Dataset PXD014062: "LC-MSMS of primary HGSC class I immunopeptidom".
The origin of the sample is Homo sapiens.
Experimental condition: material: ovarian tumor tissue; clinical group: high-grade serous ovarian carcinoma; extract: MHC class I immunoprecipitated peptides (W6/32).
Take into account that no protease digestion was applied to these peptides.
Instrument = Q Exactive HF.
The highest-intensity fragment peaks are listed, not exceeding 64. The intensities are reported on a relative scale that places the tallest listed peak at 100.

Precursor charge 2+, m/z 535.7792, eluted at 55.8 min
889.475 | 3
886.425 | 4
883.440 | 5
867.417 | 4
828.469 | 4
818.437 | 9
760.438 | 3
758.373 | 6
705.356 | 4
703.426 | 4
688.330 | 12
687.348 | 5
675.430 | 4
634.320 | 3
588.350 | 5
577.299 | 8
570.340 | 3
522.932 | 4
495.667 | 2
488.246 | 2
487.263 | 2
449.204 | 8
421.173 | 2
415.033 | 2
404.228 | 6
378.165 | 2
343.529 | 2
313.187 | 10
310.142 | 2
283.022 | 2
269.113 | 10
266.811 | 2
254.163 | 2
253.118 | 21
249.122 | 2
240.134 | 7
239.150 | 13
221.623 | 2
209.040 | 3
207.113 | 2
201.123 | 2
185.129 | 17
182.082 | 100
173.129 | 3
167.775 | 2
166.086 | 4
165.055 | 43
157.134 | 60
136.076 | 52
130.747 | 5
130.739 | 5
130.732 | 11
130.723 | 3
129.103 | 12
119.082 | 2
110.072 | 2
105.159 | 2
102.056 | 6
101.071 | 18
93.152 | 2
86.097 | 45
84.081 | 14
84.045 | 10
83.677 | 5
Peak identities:
* 182.082 = y1+
* 253.118 = y2+
* 758.373 = y6+
* 886.425 = y7+
* 185.129 = b2+
* 313.187 = b3+
* 588.350 = b5+
* 818.437 = b7+
* 889.475 = b8+
* 570.340 = b5-H2O+
* 157.134 = a2+
* 249.122 = internal-FT
* 378.165 = internal-FTE
* 404.228 = internal-QKF
* 449.204 = internal-FTEA
* 84.045 = immonium E-H2O
* 84.081 = immonium K-NH3
* 86.097 = immonium L/I
* 101.071 = immonium Q
* 102.056 = immonium E
* 136.076 = immonium Y
Sequences that fit:
- ALQKFTEAY	0.98
PTMs: none | Share of listed intensity explained: 64% | Protein match: Leucine-rich repeat-containing protein 42 (LRRC42, Q9Y546) | Location: 137-145 | Protein's organism: Homo sapiens | Observed mass: 1069.544 Da | Stretches of unproven order: A1-L2, K4-F5, T6-E7